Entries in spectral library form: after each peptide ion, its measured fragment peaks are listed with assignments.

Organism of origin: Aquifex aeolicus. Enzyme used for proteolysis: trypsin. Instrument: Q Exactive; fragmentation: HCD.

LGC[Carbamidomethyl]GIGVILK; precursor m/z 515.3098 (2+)
154.3795 : 13%
171.1127 : 27% "b2"
173.1284 : 18%
175.1195 : 25%
185.1647 : 32%
190.7103 : 14%
201.1237 : 16%
215.1403 : 24%
218.0592 : 20% "int GC[Carbamidomethyl]"
249.1581 : 15%
260.1963 : 32% "y2"
270.1807 : 19% "int IGV"
283.1446 : 27%
301.9299 : 13%
303.1492 : 21% "a3"
331.1435 : 30% "b3"
333.1910 : 13%
362.7155 : 50%
373.2820 : 26% "y3"
421.7458 : 13% "y8-NH3²⁺"
430.2548 : 28% "y8²⁺"
430.7618 : 14%
446.2751 : 16%
473.2563 : 17%
519.2712 : 21%
529.3704 : 75% "y5"
642.4528 : 22% "y6"
699.4772 : 80% "y7"
719.3463 : 70%
720.3651 : 18%
859.5064 : 35% "y8"
882.4183 : 17%
916.5333 : 100% "y9"
Reliability: 99%

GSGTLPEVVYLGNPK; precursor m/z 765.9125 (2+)
178.1949 : 7%
184.6446 : 6%
185.1283 : 15%
199.1074 : 6% "int PE-CO"
206.3315 : 5%
218.5408 : 5%
227.1028 : 13% "int PE"
242.1493 : 15%
244.1651 : 7% "y2"
258.2181 : 6%
267.1087 : 7%
285.1197 : 25% "b4-H2O"
303.1288 : 13% "b4"
353.1818 : 13%
370.2087 : 18%
380.1938 : 6%
388.2179 : 16%
398.2019 : 36% "b5-H2O"
415.2294 : 8% "y4"
528.3182 : 11% "y5"
558.3076 : 13% "y10²⁺"
593.1710 : 5%
691.3804 : 15% "y6"
733.8592 : 7%
790.4501 : 11% "y7"
791.4337 : 7%
794.0286 : 8%
856.9724 : 6%
872.4368 : 16%
889.5152 : 11% "y8"
939.4324 : 7%
977.5073 : 13%
1115.6075 : 100% "y10"
Reliability: 99%

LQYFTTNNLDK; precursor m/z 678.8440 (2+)
150.8903 : 2%
181.0972 : 13%
186.1236 : 8%
191.1189 : 2%
197.1277 : 4%
199.0705 : 2%
205.0959 : 2%
208.0966 : 13%
214.1551 : 6% "a2"
216.0968 : 2% "int TN"
225.1232 : 28% "b2-NH3"
227.1029 : 6%
229.0929 : 2% "int NN"
242.1499 : 86% "b2"
246.1824 : 2%
246.2870 : 2%
247.1083 : 2%
262.1398 : 8% "y2"
264.1332 : 4% "int QY-CO"
276.1335 : 2%
283.1441 : 10% "int YF-CO"
286.1392 : 3%
292.1283 : 4% "int QY"
294.1812 : 4%
311.1396 : 3% "int YF"
330.1448 : 2%
342.1790 : 3% "int NNL"
346.1425 : 2%
351.5962 : 2%
375.2235 : 4% "y3"
405.2140 : 15% "b3"
432.1842 : 3%
443.2228 : 2% "int TNNL"
457.2059 : 2% "int NNLD"
472.2364 : 3% "y4-NH3"
489.2677 : 7% "y4"
494.3011 : 4%
509.7451 : 2%
527.2598 : 2%
535.7874 : 5%
549.2610 : 3% "y9-H2O²⁺"
552.2429 : 4%
558.2534 : 2%
580.2673 : 3%
581.3773 : 6%
583.2722 : 3%
586.2814 : 6% "y5-NH3"
603.3099 : 11% "y5"
613.2970 : 13% "y10-H2O²⁺"
619.3454 : 7%
645.3746 : 13%
659.3001 : 3%
661.3273 : 2%
665.3272 : 5%
704.3562 : 18% "y6"
738.3653 : 3%
748.3492 : 3%
758.3850 : 2%
765.3525 : 8%
773.4318 : 6%
780.4677 : 4%
787.3981 : 2% "y7-H2O"
788.3813 : 4% "y7-NH3"
791.4300 : 3%
805.4060 : 42% "y7"
807.3936 : 3%
837.3700 : 2%
844.4716 : 5%
852.4094 : 8%
854.3936 : 4%
877.4040 : 2%
878.4427 : 6%
907.4357 : 3%
934.4502 : 4%
935.4630 : 8%
952.4721 : 45% "y8"
974.5097 : 3%
992.5009 : 7%
1018.4976 : 2%
1054.5065 : 4%
1071.5802 : 3%
1097.5231 : 4% "y9-H2O"
1098.5106 : 12% "y9-NH3"
1115.5363 : 100% "y9"
1226.5743 : 7% "y10-NH3"
1355.6062 : 2%
Reliability: 99%

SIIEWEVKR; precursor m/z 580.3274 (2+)
165.7059 : 8%
167.0554 : 28%
169.0970 : 15%
171.1128 : 10%
173.1285 : 100% "a2"
175.1190 : 31% "y1"
199.1809 : 12%
201.1235 : 52% "b2"
243.1339 : 12% "int IE"
272.1732 : 12%
282.1822 : 13%
299.0661 : 11%
300.0598 : 11%
314.2099 : 12% "b3"
342.1298 : 9%
356.0714 : 21%
357.0678 : 15%
358.0683 : 22%
359.2079 : 14% "y5²⁺"
360.0294 : 12%
414.7187 : 13% "y6-H2O²⁺"
423.1235 : 9%
476.0048 : 34%
480.2678 : 42% "y7²⁺"
487.2237 : 8%
507.2736 : 9%
509.2236 : 21%
523.1899 : 8%
531.3199 : 11% "y4"
543.2983 : 10%
608.3141 : 17%
631.3938 : 12%
656.3685 : 12%
679.3582 : 10%
707.3636 : 21%
717.4021 : 71% "y5"
758.3649 : 16% "b6"
846.4458 : 81% "y6"
959.5273 : 71% "y7"
1017.4415 : 19%
Reliability: 99%

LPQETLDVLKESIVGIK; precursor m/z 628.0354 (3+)
157.1337 : 3%
169.0964 : 3%
175.1189 : 4%
183.1494 : 13% "a2"
185.1649 : 8%
186.1231 : 3%
197.0931 : 3%
197.1281 : 3%
198.1241 : 4%
200.1392 : 2%
201.1234 : 9%
207.1127 : 3%
211.1440 : 9% "b2"
213.0869 : 3%
213.1596 : 4%
214.1186 : 11%
215.1394 : 4%
226.1185 : 15%
227.1025 : 3%
229.1181 : 7%
235.1068 : 4%
241.0818 : 3%
242.1859 : 5% "y2-H2O"
243.1341 : 5%
249.1227 : 5%
258.1090 : 3%
260.1961 : 3% "y2"
277.6391 : 7%
306.1558 : 5%
317.2176 : 12% "y3"
334.1794 : 3%
350.1352 : 25%
355.1603 : 11% "int PQE"
368.1718 : 3%
386.1825 : 5%
416.2862 : 7% "y4"
437.2727 : 10% "y8²⁺"
456.2061 : 4% "int PQET"
457.2184 : 4%
459.2086 : 4% "int ETLD"
468.2436 : 4% "b4"
493.8127 : 6% "y9²⁺"
510.2833 : 3%
543.3497 : 7% "y10²⁺"
551.9887 : 3%
552.3209 : 4%
554.2727 : 33%
556.8090 : 3%
575.2168 : 3%
584.3378 : 3%
584.6672 : 10%
584.9965 : 12%
590.3401 : 81% "y16³⁺"
590.4373 : 2%
590.6743 : 100% "y16³⁺ 13C"
600.8659 : 6% "y11²⁺"
614.3508 : 3%
616.3988 : 10% "y6"
620.8293 : 4%
657.9140 : 3%
666.3063 : 3%
667.3597 : 15%
684.3162 : 13% "int PQETLD"
707.9283 : 11% "y13²⁺"
727.4333 : 3% "y7-H2O"
745.4454 : 27% "y7"
763.4426 : 3% "y14-H2O²⁺"
765.3777 : 4%
766.4242 : 12%
771.2985 : 2%
772.4488 : 23% "y14²⁺"
783.3874 : 7%
784.4832 : 3%
786.4237 : 3%
788.3269 : 6%
797.4019 : 8% "b7"
801.3831 : 3%
827.4744 : 9% "y15-H2O²⁺"
827.9698 : 27% "y15-NH3²⁺"
829.4609 : 3%
836.4797 : 21% "y15²⁺"
836.9806 : 23% "y15²⁺ 13C"
873.5413 : 26% "y8"
878.4639 : 3% "b8-H2O"
879.5000 : 6%
884.3835 : 3%
885.0035 : 17% "y16²⁺"
896.4728 : 7% "b8"
900.4572 : 3%
901.4092 : 5%
986.6339 : 10% "y9"
987.6247 : 5%
992.5929 : 3%
997.4718 : 4%
1014.4955 : 5%
1074.5703 : 3%
1113.5835 : 3%
1200.7029 : 5% "y11"
1201.7242 : 5%
1414.8389 : 3% "y13"
Reliability: 99%